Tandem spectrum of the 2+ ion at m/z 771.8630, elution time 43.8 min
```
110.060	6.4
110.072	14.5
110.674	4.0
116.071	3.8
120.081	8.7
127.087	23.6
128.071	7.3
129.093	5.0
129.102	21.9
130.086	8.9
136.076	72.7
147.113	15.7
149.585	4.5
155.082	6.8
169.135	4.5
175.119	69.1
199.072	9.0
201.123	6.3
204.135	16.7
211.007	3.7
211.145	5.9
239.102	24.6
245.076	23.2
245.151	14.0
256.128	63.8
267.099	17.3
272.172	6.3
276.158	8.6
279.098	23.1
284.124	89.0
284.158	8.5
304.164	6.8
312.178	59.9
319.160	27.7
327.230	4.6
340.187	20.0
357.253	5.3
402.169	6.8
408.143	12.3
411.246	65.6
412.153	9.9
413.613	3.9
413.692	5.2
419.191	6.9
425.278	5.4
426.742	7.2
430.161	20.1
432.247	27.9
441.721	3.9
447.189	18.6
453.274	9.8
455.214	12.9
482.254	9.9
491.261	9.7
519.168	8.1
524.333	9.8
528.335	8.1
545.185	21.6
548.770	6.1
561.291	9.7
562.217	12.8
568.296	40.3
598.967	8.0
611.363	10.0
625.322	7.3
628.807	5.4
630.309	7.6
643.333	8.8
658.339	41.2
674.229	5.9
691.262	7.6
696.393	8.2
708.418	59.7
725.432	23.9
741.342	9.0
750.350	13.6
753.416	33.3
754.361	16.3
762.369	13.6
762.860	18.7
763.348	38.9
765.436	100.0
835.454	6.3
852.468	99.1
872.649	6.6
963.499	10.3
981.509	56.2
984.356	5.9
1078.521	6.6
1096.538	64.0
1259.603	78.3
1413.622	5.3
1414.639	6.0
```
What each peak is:
175.12,y1 +R
312.18,y2 +H
411.25,y3 +V
524.33,y4 +I
611.36,y5 +S
708.42,y6 +P
765.44,y7 +G
852.47,y8 +S
426.74,y8(2+)
981.51,y9 +E
491.26,y9(2+)
1096.54,y10 +D
548.77,y10(2+)
1259.60,y11 +Y
630.31,y11(2+)
155.08,b1 +[Delta:H(2)C(2)]-Q
284.12,b2 +E
447.19,b3 +Y
562.22,b4 +D
691.26,b5 +E
835.45,y8-NH3
963.50,y9-H2O
482.25,y9-H2O(2+)
1078.52,y10-H2O
267.10,b2-NH3
430.16,b3-NH3
545.19,b4-NH3
674.23,b5-NH3
127.09,a1
256.13,a2
419.19,a3
762.86,precursor-H2O(2+)
763.35,precursor-NH3(2+)
201.12,internal SI
245.08,internal DE
279.10,internal YD
408.14,internal EYD
110.07,Imm-H
136.08,Imm-Y
Leading candidate: [Delta:H(2)C(2)]-QEYDESGPSIVHR
P(correct): 0.90
Modifications: an acetaldehyde adduct on the N-terminus; Explained intensity: 67%; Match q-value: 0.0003; Order not shown by the fragments: none

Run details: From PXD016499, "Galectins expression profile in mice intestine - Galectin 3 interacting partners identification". Material from Mus musculus was analysed. Conditions of this sample: strain: C57BL/6; material: jejunum enterocytes. The digesting enzyme was trypsin. Frag. method: HCD.